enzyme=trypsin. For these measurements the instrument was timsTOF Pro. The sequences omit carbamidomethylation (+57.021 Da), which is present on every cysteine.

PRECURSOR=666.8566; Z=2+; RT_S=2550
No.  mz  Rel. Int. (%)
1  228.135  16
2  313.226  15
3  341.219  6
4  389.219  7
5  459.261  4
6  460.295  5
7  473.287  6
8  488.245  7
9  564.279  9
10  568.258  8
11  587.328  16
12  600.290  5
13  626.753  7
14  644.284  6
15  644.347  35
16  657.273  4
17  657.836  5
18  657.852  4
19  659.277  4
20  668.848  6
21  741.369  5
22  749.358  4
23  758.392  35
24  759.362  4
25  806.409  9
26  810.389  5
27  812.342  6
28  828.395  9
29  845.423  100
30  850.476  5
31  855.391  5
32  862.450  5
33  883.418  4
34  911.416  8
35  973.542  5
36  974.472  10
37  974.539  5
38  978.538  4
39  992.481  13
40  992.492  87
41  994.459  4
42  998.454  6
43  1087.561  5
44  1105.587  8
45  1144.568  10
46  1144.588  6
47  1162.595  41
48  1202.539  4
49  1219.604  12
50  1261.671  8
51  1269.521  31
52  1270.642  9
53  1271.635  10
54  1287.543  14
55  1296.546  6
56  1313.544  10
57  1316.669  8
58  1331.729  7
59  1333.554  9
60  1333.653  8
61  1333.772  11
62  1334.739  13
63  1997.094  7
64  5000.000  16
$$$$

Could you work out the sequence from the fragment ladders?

Precursor at m/z 666.8566 and 2+, hence neutral mass 1331.699 Da.

y series read C-terminus first; origin at water plus a proton (19.018):
y ion 473.287: +454.269 = a gap, not read here
y ion 587.328: +114.041 = N
y ion 644.347: +57.019 = G
y ion 758.392: +114.045 = N
y ion 845.423: +87.031 = S
y ion 992.492: +147.069 = F
y ion 1105.587: +113.095 = L/I
y ion 1162.595: +57.008 = G
y ion 1261.671: +99.076 = V
Step from the final y ion to the whole peptide (MH+): 71.03 = A

b ions in order from the N-terminus, measured from a proton (1.007):
b ion 228.135: +227.128 = tentatively A + R, or L/I + N, or Q + V, order unknown
b ion 341.219: +113.084 = L/I

That gives AVGLFSNGN[454.269 Da]; these steps do not settle the rest. Mass does not tell L from I, so L stands for either.

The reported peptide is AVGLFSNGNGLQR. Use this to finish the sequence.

GLQR weighs 454.265, for the gap of 454.269.
Peptide mass: 1331.695 Da (calculated).

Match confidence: 0.99
Interpreted peaks: y8 (845.423); y9 (992.492); y11 (1162.595); y7 (758.392); y6 (644.347); b3 (228.135); y5 (587.328); a4 (313.226); y9-18 (974.472); y8-17 (828.395); y12 (1261.671); y10 (1105.587); y11-18 (1144.588); y4 (473.287); b4 (341.219); y10-18 (1087.561); y7-17 (741.369); parent-18(2+) (657.852)